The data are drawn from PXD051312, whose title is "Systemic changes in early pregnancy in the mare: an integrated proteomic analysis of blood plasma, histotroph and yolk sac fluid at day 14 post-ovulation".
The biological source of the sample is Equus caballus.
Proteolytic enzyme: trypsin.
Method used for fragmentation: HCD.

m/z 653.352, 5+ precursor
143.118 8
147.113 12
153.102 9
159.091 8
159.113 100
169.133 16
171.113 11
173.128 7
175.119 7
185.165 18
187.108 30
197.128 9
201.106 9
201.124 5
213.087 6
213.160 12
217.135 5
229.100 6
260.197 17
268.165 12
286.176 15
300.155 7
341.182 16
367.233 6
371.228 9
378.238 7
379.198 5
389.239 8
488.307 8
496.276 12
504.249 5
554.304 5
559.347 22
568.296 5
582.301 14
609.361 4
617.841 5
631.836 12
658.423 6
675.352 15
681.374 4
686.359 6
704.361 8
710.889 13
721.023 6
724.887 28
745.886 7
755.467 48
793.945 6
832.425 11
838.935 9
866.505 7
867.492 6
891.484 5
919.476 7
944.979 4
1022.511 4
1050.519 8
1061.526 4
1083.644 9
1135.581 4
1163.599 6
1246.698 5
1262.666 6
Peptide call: SVVLMSHLGRPDGVPMPDKYSLQPVAVELK (confidence 0.90); else SVVLMSHLGRPDVGPMPDKYSLQPVAVELK (confidence 0.10)
Formula: C146H240N38O42S2 | Calculated mass: 3261.7254 Da | Intensity explained: 76% | Stretches of unproven order: S1-V2, L4-G13, P15-M16, P17-D18, S21-Q23, P24-V25
Ion assignments, assuming the first: a2 (159.113); y7 (755.467); b2 (187.108); b14^2 (724.887); y5 (559.347); VL-CO internal (185.165); y2 (260.197); VP-CO internal (169.133); PDK internal (341.182); b3 (286.176); b13^2 (675.352); VL internal (213.160); y1 (147.113); PVAVE internal (496.276); b3-H2O (268.165); LG internal (171.113); y10 (1083.644); PM-CO internal (201.106); b16^2 (838.935); VP internal (197.128); y3-H2O (371.228); y3 (389.239); y4 (488.307); LG-CO internal (143.118); PDKYSL internal (704.361); y7^2 (378.238); AVE internal (300.155); y8-NH3 (866.505); SL-CO internal (173.128); PD internal (213.087); y14^2 (793.945); PVAV internal (367.233); PM internal (229.100); PDKY internal (504.249); y11 (1246.698); SL internal (201.124); KYS internal (379.198); b18^2 (944.979); PVAVEL internal (609.361)